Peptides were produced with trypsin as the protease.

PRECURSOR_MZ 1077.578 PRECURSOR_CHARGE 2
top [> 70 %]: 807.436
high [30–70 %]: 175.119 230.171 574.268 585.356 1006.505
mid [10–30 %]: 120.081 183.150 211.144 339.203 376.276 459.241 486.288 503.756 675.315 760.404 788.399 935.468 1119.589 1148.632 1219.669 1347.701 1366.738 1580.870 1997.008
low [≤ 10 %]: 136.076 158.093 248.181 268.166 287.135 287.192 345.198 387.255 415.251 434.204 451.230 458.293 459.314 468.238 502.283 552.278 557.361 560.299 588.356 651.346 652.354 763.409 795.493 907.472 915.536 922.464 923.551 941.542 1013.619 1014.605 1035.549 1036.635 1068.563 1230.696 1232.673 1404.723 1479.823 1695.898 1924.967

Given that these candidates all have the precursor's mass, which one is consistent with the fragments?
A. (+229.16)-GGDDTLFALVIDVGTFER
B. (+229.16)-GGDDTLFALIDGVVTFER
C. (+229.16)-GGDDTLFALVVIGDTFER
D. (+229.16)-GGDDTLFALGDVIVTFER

Best fit: B

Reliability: 0.90
Interpreted peaks: y1 175.12, y3 451.23, y4 552.28, y5 651.35, y7 807.44, y8 922.46, y9 1035.55, y10 1148.63, y11 1219.67, y12 1366.74, y13 1479.82, y14 1580.87, y15 1695.90, b1 287.19, b3 459.24, b4 574.27, b5 675.32, b6 788.40, b7 935.47, b8 1006.51, b9 1119.59, b10 1232.67, b11 1347.70, b12 1404.72, y1-NH3 158.09, y2-NH3 287.14, y3-NH3 434.20, a6 760.40, a7 907.47, parent-H2O++ 1068.56, F immonium 120.08, whole tag 230.17